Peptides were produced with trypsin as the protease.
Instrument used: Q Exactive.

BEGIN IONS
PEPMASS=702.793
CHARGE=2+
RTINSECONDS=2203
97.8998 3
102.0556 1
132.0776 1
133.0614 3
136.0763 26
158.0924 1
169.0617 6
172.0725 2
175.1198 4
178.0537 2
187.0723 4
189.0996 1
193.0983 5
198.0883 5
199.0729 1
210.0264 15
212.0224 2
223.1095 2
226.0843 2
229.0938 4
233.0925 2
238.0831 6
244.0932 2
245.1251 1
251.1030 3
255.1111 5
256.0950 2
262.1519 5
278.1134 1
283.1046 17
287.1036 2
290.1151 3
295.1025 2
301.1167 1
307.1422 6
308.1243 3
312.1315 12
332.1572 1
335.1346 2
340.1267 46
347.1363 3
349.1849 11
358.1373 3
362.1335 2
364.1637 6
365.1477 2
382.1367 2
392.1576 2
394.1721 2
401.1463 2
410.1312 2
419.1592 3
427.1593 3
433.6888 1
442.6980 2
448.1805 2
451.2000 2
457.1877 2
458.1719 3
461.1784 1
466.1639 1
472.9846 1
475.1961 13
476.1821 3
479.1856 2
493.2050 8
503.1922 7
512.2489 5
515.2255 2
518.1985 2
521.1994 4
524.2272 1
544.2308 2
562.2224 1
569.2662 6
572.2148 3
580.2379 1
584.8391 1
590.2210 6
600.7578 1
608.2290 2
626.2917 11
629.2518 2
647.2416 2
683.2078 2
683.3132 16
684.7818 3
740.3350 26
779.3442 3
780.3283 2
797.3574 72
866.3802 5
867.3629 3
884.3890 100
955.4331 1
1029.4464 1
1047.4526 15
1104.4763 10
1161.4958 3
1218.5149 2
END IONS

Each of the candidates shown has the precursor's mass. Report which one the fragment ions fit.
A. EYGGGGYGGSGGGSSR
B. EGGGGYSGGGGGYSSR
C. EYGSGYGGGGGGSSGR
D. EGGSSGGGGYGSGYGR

B. For the b and y ions, the match counts are 6 for A, 22 for B, 1 for C and 5 for D.

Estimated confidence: 0.99
Ions assigned:
a1+: 102.0556
imm(Y): 136.0763
y1-NH3+: 158.0924
b2-H2O+: 169.0617
int. GGG: 172.0725
y1+: 175.1198
b2+: 187.0723
int. YS-CO: 223.1095
b3-H2O+: 226.0843
int. GGGG: 229.0938
int. YS-H2O: 233.0925
b3+: 244.0932
y2-NH3+: 245.1251
int. YS: 251.1030
y2+: 262.1519
int. GGY: 278.1134
b4-H2O+: 283.1046
int. GYS-H2O: 290.1151
b4+: 301.1167
int. GYS: 308.1243
y3-NH3+: 332.1572
int. GGGY: 335.1346
b5-H2O+: 340.1267
y3+: 349.1849
b5+: 358.1373
int. GGYS: 365.1477
y10-H2O++: 433.6888
y10++: 442.6980
a6+: 493.2050
b6-H2O+: 503.1922
y4+: 512.2489
y11-H2O++: 515.2255
b6+: 521.1994
y11++: 524.2272
y12-NH3++: 544.2308
y5+: 569.2662
a7+: 580.2379
b7-H2O+: 590.2210
y14-H2O++: 600.7578
b7+: 608.2290
y6+: 626.2917
b8-H2O+: 647.2416
y7+: 683.3132
y8+: 740.3350
y9-H2O+: 779.3442
y9-NH3+: 780.3283
y9+: 797.3574
y10-H2O+: 866.3802
y10-NH3+: 867.3629
y10+: 884.3890
y11-H2O+: 1029.4464
y11+: 1047.4526
y12+: 1104.4763
y13+: 1161.4958
y14+: 1218.5149